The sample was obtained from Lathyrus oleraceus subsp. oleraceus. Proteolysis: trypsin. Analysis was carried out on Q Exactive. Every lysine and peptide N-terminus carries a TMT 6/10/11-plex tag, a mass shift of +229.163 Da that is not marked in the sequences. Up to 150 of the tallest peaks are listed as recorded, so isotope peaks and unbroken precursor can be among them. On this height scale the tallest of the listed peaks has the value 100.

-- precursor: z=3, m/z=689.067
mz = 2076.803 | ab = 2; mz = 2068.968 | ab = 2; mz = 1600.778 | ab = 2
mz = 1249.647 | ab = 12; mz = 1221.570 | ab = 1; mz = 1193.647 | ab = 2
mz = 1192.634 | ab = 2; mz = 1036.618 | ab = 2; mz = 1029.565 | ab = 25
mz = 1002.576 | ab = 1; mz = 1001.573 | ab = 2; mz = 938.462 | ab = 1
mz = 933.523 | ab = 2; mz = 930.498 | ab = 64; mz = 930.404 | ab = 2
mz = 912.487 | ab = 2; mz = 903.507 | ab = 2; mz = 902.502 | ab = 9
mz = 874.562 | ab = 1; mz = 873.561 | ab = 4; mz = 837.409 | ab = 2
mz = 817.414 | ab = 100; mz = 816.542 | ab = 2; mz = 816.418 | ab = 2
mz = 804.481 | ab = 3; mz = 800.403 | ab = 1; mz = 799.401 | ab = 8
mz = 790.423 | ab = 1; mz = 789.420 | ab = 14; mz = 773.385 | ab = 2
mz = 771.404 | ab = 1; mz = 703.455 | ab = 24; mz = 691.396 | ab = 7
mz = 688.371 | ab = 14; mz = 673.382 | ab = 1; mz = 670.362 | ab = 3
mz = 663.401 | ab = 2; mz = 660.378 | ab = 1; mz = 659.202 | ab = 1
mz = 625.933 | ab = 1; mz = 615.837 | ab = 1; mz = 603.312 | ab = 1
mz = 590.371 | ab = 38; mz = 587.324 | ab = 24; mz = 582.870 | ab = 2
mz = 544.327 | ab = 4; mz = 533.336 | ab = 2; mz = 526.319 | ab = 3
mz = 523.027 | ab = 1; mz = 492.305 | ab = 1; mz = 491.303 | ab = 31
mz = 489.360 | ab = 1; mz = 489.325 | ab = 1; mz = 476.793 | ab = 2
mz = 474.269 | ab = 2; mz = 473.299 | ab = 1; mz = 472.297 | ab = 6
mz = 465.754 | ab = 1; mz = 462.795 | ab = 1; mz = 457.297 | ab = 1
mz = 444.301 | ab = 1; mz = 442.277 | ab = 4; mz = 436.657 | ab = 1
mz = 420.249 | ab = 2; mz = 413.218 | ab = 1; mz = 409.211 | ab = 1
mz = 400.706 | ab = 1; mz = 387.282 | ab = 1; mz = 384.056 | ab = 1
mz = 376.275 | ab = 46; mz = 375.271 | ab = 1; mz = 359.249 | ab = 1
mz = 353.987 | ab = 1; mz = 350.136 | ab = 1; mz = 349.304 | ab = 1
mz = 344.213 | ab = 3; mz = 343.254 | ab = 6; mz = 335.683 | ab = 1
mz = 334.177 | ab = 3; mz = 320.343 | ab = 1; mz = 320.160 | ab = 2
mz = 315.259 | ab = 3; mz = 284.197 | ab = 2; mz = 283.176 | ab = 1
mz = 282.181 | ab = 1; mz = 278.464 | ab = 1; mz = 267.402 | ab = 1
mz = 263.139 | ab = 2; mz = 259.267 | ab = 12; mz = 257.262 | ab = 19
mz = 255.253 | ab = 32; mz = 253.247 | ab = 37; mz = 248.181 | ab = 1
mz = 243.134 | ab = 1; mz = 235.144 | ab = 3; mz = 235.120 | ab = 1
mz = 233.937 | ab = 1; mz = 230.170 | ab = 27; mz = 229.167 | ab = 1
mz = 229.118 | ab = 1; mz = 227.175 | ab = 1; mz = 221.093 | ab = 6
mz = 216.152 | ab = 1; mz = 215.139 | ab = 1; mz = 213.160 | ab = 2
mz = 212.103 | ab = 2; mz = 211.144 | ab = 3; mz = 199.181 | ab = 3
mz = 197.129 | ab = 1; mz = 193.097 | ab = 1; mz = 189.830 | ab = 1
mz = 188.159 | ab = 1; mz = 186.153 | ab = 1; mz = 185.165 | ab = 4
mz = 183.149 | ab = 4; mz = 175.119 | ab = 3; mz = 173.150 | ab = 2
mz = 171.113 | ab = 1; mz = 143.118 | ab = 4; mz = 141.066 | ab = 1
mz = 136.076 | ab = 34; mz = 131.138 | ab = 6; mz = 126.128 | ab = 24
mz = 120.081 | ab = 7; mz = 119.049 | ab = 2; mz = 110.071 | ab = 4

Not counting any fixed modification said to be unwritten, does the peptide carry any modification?
No.

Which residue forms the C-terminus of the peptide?
Residue: lysine (K).

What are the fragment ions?
126.128 (tag reporter), 131.138 (tag reporter), 136.076 (imm. Y), 143.118 (internal GI-CO), 171.113 (internal GI), 185.165 (internal LV-CO), 193.097 (internal YG-CO), 199.181 (internal II-CO), 213.160 (internal LV), 215.139 (internal EL-CO), 221.093 (internal YG), 227.175 (internal II), 230.170 (intact tag), 235.144 (internal VY-CO), 243.134 (internal EL), 263.139 (internal VY), 284.197 (internal GII), 315.259 (a1), 320.160 (internal VYG), 334.177 (internal YGI), 343.254 (b1), 359.249 (y1-NH3), 376.275 (y1), 444.301 (a2), 472.297 (b2), 473.299 (b2 isotope), 491.303 (y2), 492.305 (y2 isotope), 587.324 (b3), 590.371 (y3), 670.362 (b4-H2O), 703.455 (y4), 789.420 (a5), 790.423 (a5 isotope), 799.401 (b5-H2O), 800.403 (b5-H2O isotope), 816.542 (y5), 817.414 (b5), 873.561 (y6), 874.562 (y6 isotope), 902.502 (a6), 903.507 (a6 isotope), 912.487 (b6-H2O), 930.498 (b6), 1001.573 (a7), 1002.576 (a7 isotope), 1029.565 (b7), 1036.618 (y7), 1192.634 (b8), 1193.647 (b8 isotope), 1249.647 (b9)

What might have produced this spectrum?
LEDTELVYGIIVDK
How sure: 99%
Alternatives: none found